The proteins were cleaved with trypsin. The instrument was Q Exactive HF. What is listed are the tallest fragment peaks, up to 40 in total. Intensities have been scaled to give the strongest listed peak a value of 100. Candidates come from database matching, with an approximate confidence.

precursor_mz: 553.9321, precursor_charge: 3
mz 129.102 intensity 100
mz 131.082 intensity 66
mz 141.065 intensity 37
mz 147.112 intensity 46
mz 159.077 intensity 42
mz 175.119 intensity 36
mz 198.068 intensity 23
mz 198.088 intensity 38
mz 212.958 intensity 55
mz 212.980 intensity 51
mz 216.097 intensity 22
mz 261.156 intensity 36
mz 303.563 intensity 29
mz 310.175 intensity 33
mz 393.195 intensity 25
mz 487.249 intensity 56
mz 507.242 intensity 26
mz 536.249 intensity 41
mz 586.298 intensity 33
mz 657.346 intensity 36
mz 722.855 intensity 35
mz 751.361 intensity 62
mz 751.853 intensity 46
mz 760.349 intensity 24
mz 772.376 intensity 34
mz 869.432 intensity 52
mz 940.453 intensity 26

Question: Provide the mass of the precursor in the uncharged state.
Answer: 1658.774 Da, i.e. (m/z − 1.00728) × 3.

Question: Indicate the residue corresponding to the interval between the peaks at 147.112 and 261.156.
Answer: A gap of 114.044 fits asparagine (N), residue mass 114.043.

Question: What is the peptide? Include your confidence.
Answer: GTGGTDSSKPN(deam)GLPENK
Est. probability: 98%

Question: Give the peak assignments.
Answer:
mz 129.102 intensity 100 y1-H2O+
mz 131.082 intensity 66 y2++
mz 141.065 intensity 37 b2-H2O+
mz 147.112 intensity 46 y1+
mz 159.077 intensity 42 b2+
mz 175.119 intensity 36 ?
mz 198.068 intensity 23 ?
mz 198.088 intensity 38 b3-H2O+
mz 212.958 intensity 55 ?
mz 212.980 intensity 51 ?
mz 216.097 intensity 22 b3+
mz 261.156 intensity 36 y2+
mz 303.563 intensity 29 ?
mz 310.175 intensity 33 ?
mz 393.195 intensity 25 ?
mz 487.249 intensity 56 y4+
mz 507.242 intensity 26 ?
mz 536.249 intensity 41 ?
mz 586.298 intensity 33 y11++
mz 657.346 intensity 36 y6+
mz 722.855 intensity 35 y14++
mz 751.361 intensity 62 y15++
mz 751.853 intensity 46 ?
mz 760.349 intensity 24 ?
mz 772.376 intensity 34 y7+
mz 869.432 intensity 52 y8+
mz 940.453 intensity 26 ?

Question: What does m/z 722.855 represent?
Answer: That's y14++ at m/z 722.855, in other words the last 14 residues (GTDSSKPNGLPENK), charge 2+.

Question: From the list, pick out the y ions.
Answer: y1, y2, y4, y6, y7, y8, y11, y14 and y15.

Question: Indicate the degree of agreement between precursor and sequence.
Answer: The calculated value is m/z 553.9322, and the resulting error is -0.2 ppm.

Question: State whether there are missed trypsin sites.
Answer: None.